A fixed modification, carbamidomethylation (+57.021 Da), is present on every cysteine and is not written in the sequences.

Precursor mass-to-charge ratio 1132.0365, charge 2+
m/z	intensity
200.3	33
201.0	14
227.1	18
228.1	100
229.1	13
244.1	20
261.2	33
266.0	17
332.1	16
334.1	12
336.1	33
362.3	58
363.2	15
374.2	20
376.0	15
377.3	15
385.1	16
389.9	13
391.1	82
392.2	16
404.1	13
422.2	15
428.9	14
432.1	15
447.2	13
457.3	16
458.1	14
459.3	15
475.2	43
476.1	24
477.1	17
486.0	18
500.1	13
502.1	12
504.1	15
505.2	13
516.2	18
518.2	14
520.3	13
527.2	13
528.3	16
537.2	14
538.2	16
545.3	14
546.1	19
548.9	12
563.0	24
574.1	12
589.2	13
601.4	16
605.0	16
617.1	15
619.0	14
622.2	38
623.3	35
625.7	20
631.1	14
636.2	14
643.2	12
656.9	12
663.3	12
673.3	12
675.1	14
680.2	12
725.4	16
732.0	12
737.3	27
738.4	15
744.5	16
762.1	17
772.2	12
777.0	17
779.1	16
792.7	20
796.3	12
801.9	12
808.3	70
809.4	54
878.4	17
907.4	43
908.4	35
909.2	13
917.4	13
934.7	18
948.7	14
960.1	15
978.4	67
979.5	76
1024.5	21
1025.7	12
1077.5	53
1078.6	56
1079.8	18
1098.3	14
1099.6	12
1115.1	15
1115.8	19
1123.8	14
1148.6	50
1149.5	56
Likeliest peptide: NLYGDMEEYAVAVADFLTNK
Confidence: 0.99
Modified residues: none
Elemental formula: C101H151N23O34S
Precursor mass error: +3.1 ppm
Intensity explained: 37%
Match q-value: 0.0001
Protein match: Rap phosphatase (rapP, R9RWQ9)
Protein positions: 338-357
Measured neutral mass: 2262.058 Da
Peaks accounted for: 228.1 -> b2; 391.1 -> b3; 808.3 -> y7; 978.4 -> y9; 362.3 -> y3; 1077.5 -> y10; 1148.6 -> y11; 475.2 -> y4; 907.4 -> y8; 622.2 -> y5; 200.3 -> a2; 261.2 -> y2; 737.3 -> y6; 563.0 -> b5; 244.1 -> y2-NH3; 374.2 -> b3-NH3; 546.1 -> b5-NH3; 392.2 -> b3 M+1; 738.4 -> y6 M+1; 1098.3 -> b9-NH3

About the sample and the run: Species sampled: Bacillus subtilis subsp. subtilis NCIB 3610 = ATCC 6051 = DSM 10. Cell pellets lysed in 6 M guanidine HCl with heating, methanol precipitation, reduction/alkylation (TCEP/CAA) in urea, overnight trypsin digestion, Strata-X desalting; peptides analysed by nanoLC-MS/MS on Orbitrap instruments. Conditions of this sample: strain: NCIB 3610; material: pellicle biofilm cells; time: 28 h. Proteins were digested with trypsin. Precursors were fragmented using HCD. Fragment tolerance: 0.5 m/z.